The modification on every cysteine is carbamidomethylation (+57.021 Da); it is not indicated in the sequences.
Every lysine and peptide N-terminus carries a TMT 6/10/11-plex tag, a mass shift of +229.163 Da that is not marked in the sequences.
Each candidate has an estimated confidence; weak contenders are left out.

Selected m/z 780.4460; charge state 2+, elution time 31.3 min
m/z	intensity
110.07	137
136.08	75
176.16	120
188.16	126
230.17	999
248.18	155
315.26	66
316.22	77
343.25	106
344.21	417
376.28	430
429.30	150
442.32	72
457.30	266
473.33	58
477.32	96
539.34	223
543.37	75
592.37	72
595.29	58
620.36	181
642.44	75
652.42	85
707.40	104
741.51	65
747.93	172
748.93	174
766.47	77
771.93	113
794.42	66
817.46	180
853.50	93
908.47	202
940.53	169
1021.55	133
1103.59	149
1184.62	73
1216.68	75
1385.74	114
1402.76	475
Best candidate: NLYSSNLYK (prob. 99%)
Modified residues: only the fixed ones | Chemical formula: C66[13C]8H116N14[15N]2O20 | Explained intensity: 65% | Bonds covered: 8 of 8 | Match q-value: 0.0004 | Protein match: Nebulin (NEB, P20929) | Organism: Homo sapiens | Precursor neutral mass: 1558.877 Da
Interpreted peaks: 376.28: y(1); 539.34: y(2); 652.42: y(3); 766.47: y(4); 853.50: y(5); 940.53: y(6); 1103.59: y(7); 1216.68: y(8); 344.21: b(1); 457.30: b(2); 620.36: b(3); 707.40: b(4); 794.42: b(5); 908.47: b(6); 1021.55: b(7); 1184.62: b(8); 316.22: a(1); 429.30: a(2); 592.37: a(3); 771.93: parent-NH3^2; 136.08: immonium Y; 230.17: cleaved tag

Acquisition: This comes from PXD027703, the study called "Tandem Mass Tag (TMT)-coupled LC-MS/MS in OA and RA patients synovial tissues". Sample species: Homo sapiens. Recorded for this sample: run type: fraction series; material: synovial tissue; mixed groups: rheumatoid arthritis pools and osteoarthritis pools; extract: high pH reversed-phase peptide fraction. Protease: trypsin. The mass spectrometer used was Q Exactive, with HCD as the fragmentation method.